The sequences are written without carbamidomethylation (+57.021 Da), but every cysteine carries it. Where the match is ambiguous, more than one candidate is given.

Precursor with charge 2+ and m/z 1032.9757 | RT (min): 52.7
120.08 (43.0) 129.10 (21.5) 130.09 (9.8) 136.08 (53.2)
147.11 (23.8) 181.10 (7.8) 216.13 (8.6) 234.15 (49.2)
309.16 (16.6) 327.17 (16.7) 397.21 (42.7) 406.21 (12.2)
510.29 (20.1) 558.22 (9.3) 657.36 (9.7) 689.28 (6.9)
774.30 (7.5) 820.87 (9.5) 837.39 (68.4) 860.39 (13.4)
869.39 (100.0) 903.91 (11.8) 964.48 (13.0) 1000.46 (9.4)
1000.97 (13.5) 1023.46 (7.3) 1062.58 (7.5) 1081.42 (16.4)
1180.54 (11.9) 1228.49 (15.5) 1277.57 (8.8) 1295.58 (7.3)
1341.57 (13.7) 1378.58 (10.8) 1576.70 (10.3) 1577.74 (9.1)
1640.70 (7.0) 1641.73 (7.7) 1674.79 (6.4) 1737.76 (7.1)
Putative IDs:
  KNTPPTMDTDGSYFLYSK - 0.90
Precursor error: -6.9 ppm | Share of listed intensity explained: 46% | Precursor neutral mass: 2063.937 Da | Cleavage: one end was not made by the enzyme | Stretches of unproven order: K1-M7, T9-D10, G11-Y13
Fragment annotation: 120.08 immonium F; 129.10 y1-H2O; 130.09 y1-NH3; 136.08 immonium Y; 147.11 y1; 216.13 y2-H2O; 234.15 y2; 327.17 b3-NH3; 397.21 y3; 510.29 y4; 657.36 y5; 964.48 y8; 1180.54 y10; 1277.57 y11-H2O; 1295.58 y11

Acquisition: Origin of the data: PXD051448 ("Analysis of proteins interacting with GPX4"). The origin of the sample is Homo sapiens. Cells lysed in NP40 buffer with protease/phosphatase inhibitors; 250 µg lysate incubated with anti-Flag magnetic beads, washed, bound proteins resolved by SDS-PAGE; LC-MS/MS on LTQ Orbitrap. Enzyme used for proteolysis: trypsin. Acquisition details: instrument LTQ Orbitrap, fragmentation HCD.